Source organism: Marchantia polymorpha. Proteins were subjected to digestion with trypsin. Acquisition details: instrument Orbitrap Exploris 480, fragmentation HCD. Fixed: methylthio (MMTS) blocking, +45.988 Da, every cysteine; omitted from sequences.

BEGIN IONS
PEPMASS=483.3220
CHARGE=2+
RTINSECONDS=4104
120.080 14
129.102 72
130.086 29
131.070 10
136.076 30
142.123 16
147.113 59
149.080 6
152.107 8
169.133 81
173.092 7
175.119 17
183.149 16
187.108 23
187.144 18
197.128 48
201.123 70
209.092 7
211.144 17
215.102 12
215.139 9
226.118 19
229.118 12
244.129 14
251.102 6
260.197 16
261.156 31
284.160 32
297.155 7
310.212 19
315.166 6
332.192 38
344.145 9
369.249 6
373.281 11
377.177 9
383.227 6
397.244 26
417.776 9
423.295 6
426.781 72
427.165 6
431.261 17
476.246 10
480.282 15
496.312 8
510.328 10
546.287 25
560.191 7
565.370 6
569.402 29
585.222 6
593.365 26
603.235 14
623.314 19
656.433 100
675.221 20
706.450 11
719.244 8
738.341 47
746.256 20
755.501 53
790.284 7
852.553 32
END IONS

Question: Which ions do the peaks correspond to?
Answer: y1-H2O = 129.102; y1-NH3 = 130.086; y1 = 147.113; a2 = 183.149; b2 = 211.144; y2 = 260.197; int. PVS = 284.160; b3 = 310.212; y7-H2O++ = 369.249; y3 = 373.281; int. VSPV = 383.227; b4 = 397.244; y8-H2O++ = 417.776; int. PVII = 423.295; y8++ = 426.781; int. PVSPV = 480.282; a6 = 565.370; y5 = 569.402; b6 = 593.365; y6 = 656.433; b7 = 706.450; y7 = 755.501; y8 = 852.553

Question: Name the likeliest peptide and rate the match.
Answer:
  IPVSPVIIK, 99%

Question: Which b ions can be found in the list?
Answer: b2, b3, b4, b6 and b7.

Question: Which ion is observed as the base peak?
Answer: For m/z 656.433, the assignment is y6: the last 6 residues (SPVIIK), charge 1+.

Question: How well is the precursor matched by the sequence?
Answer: Calc. m/z 483.3233, error -2.7 ppm.

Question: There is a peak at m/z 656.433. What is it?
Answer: m/z 656.433 = y6; the last 6 residues (SPVIIK), charge 1+.